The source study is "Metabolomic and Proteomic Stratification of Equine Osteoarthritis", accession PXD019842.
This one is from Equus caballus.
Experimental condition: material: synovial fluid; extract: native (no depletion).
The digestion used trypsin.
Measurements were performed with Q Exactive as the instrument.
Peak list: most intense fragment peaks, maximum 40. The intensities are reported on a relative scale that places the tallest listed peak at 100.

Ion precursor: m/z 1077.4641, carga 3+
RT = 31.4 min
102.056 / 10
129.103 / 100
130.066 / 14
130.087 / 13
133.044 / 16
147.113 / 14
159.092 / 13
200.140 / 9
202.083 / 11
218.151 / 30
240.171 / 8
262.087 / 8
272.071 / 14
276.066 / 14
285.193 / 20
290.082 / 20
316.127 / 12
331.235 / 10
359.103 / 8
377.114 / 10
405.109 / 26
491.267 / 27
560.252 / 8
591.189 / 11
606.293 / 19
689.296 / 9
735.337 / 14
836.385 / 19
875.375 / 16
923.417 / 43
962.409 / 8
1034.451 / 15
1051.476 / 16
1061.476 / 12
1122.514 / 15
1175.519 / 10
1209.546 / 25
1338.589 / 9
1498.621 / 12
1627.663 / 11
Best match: (cam)-VKC(cam)DEWSVNSGGNIEC(cam)ESAQSTEDC(cam)IAK (more likely than not) / VK(cam)C(cam)DEWSVNSGGNIEC(cam)ESAQSTEDC(cam)IAK (less likely)
The fragments leave the site open.
Peaks accounted for under the best match:
ion	m/z
a1	129.103
y8	923.417
y2	218.151
y4	491.267
internal C(cam)DE	405.109
y11	1209.546
b2	285.193
internal EC(cam)	290.082
y5	606.293
y7	836.385
y9	1051.476
immonium C(cam)	133.044
b6	875.375
y10	1122.514
y9-NH3	1034.451
internal C(cam)D	276.066
y1	147.113
y6	735.337
internal EC(cam)-H2O	272.071
y1-NH3	130.087
immonium W	159.092
b8	1061.476
y13	1498.621
internal NSGG	316.127
internal NS	202.083
y14	1627.663
internal C(cam)DEW	591.189
internal C(cam)ES	377.114
b9	1175.519
y3	331.235
immonium E	102.056
y2-H2O	200.140
b5	689.296
y12	1338.589
b4	560.252
internal C(cam)ES-H2O	359.103
internal EC(cam)-CO	262.087
b7	962.409